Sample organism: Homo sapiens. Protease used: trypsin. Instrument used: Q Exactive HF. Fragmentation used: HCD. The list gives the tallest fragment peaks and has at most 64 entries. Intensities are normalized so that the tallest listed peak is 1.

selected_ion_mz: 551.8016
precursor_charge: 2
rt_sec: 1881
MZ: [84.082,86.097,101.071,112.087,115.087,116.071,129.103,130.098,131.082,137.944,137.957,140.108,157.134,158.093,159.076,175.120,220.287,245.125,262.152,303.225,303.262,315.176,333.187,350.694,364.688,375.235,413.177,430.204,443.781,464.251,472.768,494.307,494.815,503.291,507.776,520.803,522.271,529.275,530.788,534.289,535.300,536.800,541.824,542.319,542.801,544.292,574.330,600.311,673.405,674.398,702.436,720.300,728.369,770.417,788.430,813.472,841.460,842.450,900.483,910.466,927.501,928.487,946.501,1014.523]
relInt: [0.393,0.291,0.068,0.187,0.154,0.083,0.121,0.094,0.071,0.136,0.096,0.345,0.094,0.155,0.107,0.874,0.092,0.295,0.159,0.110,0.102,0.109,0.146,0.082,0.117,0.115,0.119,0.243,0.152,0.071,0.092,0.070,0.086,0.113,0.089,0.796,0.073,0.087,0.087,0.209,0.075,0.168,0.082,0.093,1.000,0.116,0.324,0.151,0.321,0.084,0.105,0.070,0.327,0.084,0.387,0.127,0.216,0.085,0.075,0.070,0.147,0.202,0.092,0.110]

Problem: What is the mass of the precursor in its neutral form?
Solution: The expression (m/z − 1.00728) × 2 evaluates to 1101.589 Da.

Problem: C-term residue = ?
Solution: Residue: arginine (R).

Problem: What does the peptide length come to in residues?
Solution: 10 residues in total.

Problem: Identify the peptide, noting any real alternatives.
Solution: ASRDVAQLSR
Assignment confidence: 0.99

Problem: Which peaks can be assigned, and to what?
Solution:
ion	m/z
imm. L/I	86.097
imm. Q	101.071
imm. R-NH3	112.087
a2	131.082
y1-NH3	158.093
b2	159.076
y1	175.120
y2-NH3	245.125
y2	262.152
b3	315.176
b7(2+)	364.688
y3	375.235
b4-NH3	413.177
b4	430.204
y8-NH3(2+)	464.251
y8(2+)	472.768
y4	503.291
y9-NH3(2+)	507.776
b5	529.275
prec-H2O(2+)	542.801
y5	574.330
b6	600.311
y6	673.405
b7	728.369
y7-H2O	770.417
y7	788.430
b8	841.460
b9-H2O	910.466
y8-NH3	927.501
b9	928.487
y9-NH3	1014.523

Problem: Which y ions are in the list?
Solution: y1, y2, y3, y4, y5, y6, y7 and y8.

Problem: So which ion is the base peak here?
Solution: m/z 542.801: prec-H2O(2+), the whole peptide after loss of water.

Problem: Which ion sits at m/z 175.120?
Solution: For m/z 175.120, the assignment is y1: the last residue (R), charge 1+.

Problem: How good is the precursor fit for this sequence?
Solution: That is an error of -0.4 ppm, since the calculated m/z is 551.8018.